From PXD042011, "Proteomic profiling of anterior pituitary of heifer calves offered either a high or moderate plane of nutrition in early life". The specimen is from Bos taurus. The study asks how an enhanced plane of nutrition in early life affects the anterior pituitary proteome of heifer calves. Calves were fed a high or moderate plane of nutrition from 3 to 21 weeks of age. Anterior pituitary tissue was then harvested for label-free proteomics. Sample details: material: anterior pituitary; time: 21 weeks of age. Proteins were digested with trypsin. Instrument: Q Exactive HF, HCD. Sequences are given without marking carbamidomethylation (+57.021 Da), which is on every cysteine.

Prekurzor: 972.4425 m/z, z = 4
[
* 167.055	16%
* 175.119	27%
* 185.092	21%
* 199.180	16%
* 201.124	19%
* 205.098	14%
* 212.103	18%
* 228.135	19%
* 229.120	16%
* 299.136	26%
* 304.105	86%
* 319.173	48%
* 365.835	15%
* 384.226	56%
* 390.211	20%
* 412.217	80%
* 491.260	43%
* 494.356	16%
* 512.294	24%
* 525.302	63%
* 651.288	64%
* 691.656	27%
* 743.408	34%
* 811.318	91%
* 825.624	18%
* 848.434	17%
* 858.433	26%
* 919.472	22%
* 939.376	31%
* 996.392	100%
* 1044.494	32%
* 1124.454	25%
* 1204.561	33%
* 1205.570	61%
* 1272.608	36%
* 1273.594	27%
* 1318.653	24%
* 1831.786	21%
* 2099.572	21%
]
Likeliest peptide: SPNIIFADADLDYAVEQAHQGVFFNQGQCCTAGSR
ID confidence: 99%
Chemical formula: C167H248N48O56S2 | Monoisotopic mass: 3885.7475 Da | Precursor mass error: -1.7 ppm | Explained intensity: 66% | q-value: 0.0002 | Taxon: Bos taurus | Order not fixed by the main ion series: S1-P2, F6-A7, A9-D10, L11-D12, Y13-N25, G33-S34
Assigned peaks: 996.392 is y9, 811.318 is y7, 412.217 is b4, 651.288 is y6, 525.302 is b5, 384.226 is a4, 319.173 is y3, 491.260 is y5, 1272.608 is b12, 743.408 is b7, 1044.494 is b10, 939.376 is y8, 175.119 is y1, 858.433 is b8, 299.136 is b3, 1124.454 is y10, 185.092 is b2, 390.211 is y4, 228.135 is int(NI), 201.124 is int(DL-CO), 212.103 is int(PN), 229.120 is int(DL)